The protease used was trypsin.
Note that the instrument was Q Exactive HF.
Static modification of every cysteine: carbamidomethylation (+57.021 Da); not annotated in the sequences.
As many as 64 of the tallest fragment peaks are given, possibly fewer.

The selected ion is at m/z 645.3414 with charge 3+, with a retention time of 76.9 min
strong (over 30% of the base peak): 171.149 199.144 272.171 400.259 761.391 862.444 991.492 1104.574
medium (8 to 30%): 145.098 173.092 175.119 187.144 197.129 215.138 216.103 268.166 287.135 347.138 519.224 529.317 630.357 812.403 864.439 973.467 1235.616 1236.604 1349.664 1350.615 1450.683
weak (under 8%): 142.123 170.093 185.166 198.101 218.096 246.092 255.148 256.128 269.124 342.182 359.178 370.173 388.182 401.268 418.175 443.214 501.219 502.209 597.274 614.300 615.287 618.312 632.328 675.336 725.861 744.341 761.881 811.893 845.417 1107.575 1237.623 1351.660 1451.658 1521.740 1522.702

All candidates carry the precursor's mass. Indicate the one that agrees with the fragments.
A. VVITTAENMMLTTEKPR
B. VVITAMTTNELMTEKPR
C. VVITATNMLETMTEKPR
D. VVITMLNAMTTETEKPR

Which one? C, VVITATNMLETMTEKPR.

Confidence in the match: confident, 99%
Assignments: 175.119 is y1, 272.171 is y2, 400.259 is y3, 529.317 is y4, 630.357 is y5, 761.391 is y6, 862.444 is y7, 991.492 is y8, 1104.574 is y9, 1235.616 is y10, 618.312 is y10++, 1349.664 is y11, 675.336 is y11++, 1450.683 is y12, 725.861 is y12++, 1521.740 is y13, 811.893 is y14++, 199.144 is b2, 255.148 is y2-NH3, 845.417 is y7-NH3, 973.467 is y8-H2O, 171.149 is a2, 145.098 is TA-CO internal, 173.092 is TA internal, 187.144 is IT-CO internal, 197.129 is IT-H2O internal, 215.138 is IT internal, 218.096 is NM-CO internal, 246.092 is NM internal, 269.124 is ATN-H2O internal, 287.135 is ATN internal, 347.138 is TNM internal, 359.178 is NML internal, 388.182 is TATN internal, 418.175 is ATNM internal